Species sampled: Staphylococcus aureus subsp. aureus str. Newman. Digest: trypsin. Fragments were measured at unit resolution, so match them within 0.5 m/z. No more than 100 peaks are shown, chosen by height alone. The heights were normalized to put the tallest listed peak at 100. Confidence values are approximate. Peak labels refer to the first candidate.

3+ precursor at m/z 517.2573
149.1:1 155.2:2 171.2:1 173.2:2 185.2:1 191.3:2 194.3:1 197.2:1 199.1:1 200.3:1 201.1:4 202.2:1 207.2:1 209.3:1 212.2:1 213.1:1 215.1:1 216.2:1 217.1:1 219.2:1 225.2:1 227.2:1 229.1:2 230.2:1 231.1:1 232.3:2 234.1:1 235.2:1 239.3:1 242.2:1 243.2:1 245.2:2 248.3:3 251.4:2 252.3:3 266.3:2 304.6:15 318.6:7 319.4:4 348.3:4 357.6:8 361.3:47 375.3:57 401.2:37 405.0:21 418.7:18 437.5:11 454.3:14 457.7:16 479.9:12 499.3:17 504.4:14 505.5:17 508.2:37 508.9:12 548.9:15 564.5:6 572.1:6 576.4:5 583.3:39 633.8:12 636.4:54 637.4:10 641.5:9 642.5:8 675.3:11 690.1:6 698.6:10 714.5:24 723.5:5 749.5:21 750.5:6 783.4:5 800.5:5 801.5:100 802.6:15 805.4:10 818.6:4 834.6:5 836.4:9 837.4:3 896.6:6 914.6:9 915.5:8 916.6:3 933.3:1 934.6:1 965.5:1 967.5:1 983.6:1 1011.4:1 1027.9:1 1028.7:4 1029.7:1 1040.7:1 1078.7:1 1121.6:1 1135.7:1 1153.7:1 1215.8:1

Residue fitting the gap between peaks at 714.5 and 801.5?
The gap comes to 87.0. The residue that fits is serine (S), residue mass 87.0.

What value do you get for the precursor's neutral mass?
It is 1548.750 Da, since (m/z − 1.00728) × 3 gives that value.

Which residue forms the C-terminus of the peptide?
It is lysine (K).

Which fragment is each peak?
454.3: y4 | 583.3: y5 | 714.5: y6 | 801.5: y7 | 401.2: y7 2+ | 914.6: y8 | 457.7: y8 2+ | 636.4: b6 | 749.5: b7 | 375.3: b7 2+ | 836.4: b8 | 418.7: b8 2+ | 548.9: b10 2+ | 633.8: b12 2+ | 698.6: b13 2+ | 783.4: y7-H2O | 896.6: y8-H2O | 505.5: y9-H2O 2+ | 248.3: b3-H2O | 637.4: b6 isotope | 750.5: b7 isotope | 802.6: y7 isotope | 837.4: b8 isotope

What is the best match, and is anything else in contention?
GAHPC[Carbamidomethyl]IISMEGLEK[Label:13C(6)15N(2)]
Est. probability: 99%
Close rivals: n/a